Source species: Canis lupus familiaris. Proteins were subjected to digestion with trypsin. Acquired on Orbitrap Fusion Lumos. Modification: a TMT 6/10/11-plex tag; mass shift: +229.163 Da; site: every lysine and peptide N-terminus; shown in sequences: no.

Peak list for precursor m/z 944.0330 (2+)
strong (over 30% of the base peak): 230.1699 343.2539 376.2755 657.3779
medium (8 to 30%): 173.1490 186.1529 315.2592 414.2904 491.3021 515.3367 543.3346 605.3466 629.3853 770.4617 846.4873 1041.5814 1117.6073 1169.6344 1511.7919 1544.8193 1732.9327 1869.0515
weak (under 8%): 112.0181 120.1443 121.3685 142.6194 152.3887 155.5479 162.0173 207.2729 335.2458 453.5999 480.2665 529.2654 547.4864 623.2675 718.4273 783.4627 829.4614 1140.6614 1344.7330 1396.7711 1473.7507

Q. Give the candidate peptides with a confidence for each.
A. IAENLGDVQINDK
Match confidence: 99%

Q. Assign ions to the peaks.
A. 230.1699 [intact tag], 315.2592 [a1], 343.2539 [b1], 376.2755 [y1], 414.2904 [b2], 491.3021 [y2], 515.3367 [a3], 543.3346 [b3], 605.3466 [y3], 629.3853 [a4], 657.3779 [b4], 718.4273 [y4], 770.4617 [b5], 829.4614 [y5-NH3], 846.4873 [y5], 1041.5814 [b8], 1117.6073 [y8], 1169.6344 [b9], 1344.7330 [y10], 1396.7711 [b11], 1511.7919 [b12], 1544.8193 [y12]

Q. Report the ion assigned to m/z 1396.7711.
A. m/z 1396.7711, ion b11, the first 11 residues (IAENLGDVQIN), charge 1+.